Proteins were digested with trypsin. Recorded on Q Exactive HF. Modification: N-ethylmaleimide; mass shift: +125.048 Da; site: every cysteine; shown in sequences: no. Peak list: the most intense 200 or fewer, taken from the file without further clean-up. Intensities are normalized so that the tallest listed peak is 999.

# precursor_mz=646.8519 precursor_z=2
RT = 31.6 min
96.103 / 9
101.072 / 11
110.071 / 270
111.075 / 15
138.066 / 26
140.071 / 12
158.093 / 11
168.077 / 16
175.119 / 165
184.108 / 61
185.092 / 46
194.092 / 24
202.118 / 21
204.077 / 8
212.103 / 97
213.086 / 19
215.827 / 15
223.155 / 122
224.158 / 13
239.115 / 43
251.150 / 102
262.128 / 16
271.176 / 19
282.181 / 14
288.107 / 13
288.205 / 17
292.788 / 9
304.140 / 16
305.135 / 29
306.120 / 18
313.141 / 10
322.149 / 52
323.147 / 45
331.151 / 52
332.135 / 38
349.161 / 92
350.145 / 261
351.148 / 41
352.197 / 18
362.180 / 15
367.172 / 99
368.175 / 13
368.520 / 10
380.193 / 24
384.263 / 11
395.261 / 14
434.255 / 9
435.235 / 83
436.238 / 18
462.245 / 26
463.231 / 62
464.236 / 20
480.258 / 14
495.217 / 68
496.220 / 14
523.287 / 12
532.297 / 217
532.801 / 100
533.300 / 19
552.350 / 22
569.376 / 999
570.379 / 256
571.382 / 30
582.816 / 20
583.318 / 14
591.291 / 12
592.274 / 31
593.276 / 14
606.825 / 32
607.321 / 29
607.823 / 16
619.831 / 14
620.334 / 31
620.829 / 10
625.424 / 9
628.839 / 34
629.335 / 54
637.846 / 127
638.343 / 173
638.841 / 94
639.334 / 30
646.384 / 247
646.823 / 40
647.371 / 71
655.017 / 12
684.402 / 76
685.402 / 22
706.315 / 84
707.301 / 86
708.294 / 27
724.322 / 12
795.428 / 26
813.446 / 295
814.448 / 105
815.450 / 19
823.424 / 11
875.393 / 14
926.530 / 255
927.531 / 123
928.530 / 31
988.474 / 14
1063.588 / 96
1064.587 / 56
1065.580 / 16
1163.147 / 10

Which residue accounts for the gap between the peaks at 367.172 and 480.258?
gap=113.086; residue=leucine or isoleucine (L/I); residue mass=113.084

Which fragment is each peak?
[(175.119, "y1 +R"), (288.205, "y2 +I"), (569.376, "y5 +PAL"), (684.402, "y6 +D"), (813.446, "y7 +E"), (926.530, "y8 +I"), (1063.588, "y9 +H"), (532.297, "y9^2+"), (582.816, "y10^2+ +T"), (367.172, "b3 +QTH"), (480.258, "b4 +I"), (724.322, "b6 +ED"), (158.093, "y1-NH3"), (271.176, "y2-NH3"), (384.263, "y3-NH3"), (552.350, "y5-NH3"), (795.428, "y7-H2O"), (523.287, "y9-H2O^2+"), (212.103, "b2-H2O"), (213.086, "b2-NH3"), (349.161, "b3-H2O"), (350.145, "b3-NH3"), (462.245, "b4-H2O"), (463.231, "b4-NH3"), (591.291, "b5-H2O"), (592.274, "b5-NH3"), (706.315, "b6-H2O"), (707.301, "b6-NH3"), (875.393, "b8-NH3"), (988.474, "b9-NH3"), (101.072, "a1"), (202.118, "a2"), (637.846, "precursor-H2O^2+"), (638.343, "precursor-NH3^2+"), (223.155, "internal HI-CO"), (239.115, "internal TH"), (251.150, "internal HI"), (282.181, "internal PAL"), (352.197, "internal THI"), (362.180, "internal HIE-H2O"), (380.193, "internal HIE"), (495.217, "internal HIED"), (110.071, "imm H"), (111.075, "imm H iso1"), (224.158, "internal HI-CO iso1"), (351.148, "b3-NH3 iso1"), (368.175, "b3 iso1"), (464.236, "b4-NH3 iso1"), (496.220, "internal HIED iso1"), (532.801, "y9^2+ iso1"), (533.300, "y9^2+ iso2"), (570.379, "y5 iso1"), (571.382, "y5 iso2"), (583.318, "y10^2+ iso1"), (593.276, "b5-NH3 iso1"), (638.841, "precursor-NH3^2+ iso1"), (685.402, "y6 iso1"), (814.448, "y7 iso1"), (815.450, "y7 iso2"), (927.531, "y8 iso1"), (928.530, "y8 iso2"), (1064.587, "y9 iso1")]

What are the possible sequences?
QTHIEDPALIR
Match confidence: 0.99
Other contenders: -

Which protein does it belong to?
NADH dehydrogenase [ubiquinone] 1 beta subcomplex subunit 4 (Ndufb4, A0A8I5ZPY8), residues 57 to 67 (shared; other genes: 2).

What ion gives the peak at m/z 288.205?
The ion observed at m/z 288.205 is y2. It represents the last 2 residues (IR), charge 1+.